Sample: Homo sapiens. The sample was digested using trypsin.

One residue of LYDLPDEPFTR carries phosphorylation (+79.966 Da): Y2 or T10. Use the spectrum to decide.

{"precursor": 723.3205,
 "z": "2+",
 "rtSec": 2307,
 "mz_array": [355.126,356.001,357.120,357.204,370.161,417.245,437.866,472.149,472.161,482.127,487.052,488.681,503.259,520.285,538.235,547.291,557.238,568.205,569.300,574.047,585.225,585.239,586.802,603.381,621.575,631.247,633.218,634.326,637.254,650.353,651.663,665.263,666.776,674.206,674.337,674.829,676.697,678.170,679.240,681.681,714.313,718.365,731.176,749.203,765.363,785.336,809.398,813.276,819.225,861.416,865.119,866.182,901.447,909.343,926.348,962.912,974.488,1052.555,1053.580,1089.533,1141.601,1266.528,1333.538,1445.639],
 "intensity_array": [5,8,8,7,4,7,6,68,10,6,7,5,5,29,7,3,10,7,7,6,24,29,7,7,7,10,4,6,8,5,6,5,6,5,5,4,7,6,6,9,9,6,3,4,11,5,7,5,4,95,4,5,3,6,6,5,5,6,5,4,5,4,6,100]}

Site = Y2; peptide = LY[Phospho]DLPDEPFTR. Putting the modification on Y2 matches b_3 at 472.149, y_4 at 520.285 and y_7 at 861.416; putting it on T10 does not.

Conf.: 99%
Labelled peaks:
357.12 → b_2
472.15 → b_3
503.26 → y_4-NH3
520.29 → y_4
557.24 → a_4
585.24 → b_4
666.78 → y_10++
674.34 → p-H3PO4++
714.31 → p-H2O++
861.42 → y_7
926.35 → b_7
974.49 → y_8
1089.53 → y_9